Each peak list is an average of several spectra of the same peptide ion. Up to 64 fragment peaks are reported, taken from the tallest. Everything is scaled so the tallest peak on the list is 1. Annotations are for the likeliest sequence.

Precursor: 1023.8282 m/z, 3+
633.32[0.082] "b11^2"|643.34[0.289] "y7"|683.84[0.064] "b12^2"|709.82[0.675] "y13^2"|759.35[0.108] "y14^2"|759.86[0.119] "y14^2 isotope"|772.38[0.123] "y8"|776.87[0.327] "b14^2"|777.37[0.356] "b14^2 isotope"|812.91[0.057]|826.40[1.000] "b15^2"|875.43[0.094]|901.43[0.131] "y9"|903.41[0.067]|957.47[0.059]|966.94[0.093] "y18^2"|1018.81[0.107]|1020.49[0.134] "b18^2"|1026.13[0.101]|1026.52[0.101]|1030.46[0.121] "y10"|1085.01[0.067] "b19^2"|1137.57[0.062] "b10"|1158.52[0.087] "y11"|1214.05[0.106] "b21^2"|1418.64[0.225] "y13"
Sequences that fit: {"GVFHAFEHLVQTGEVPYQEEEPAASAAR": "90%"}
Calculated mass: 3068.4628 Da
Residues whose order the peaks leave open: G1-V10, G13-E14, P16-Y17, P22-R28

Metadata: Derived from Zea mays. The technique used to fragment the peptides was CID.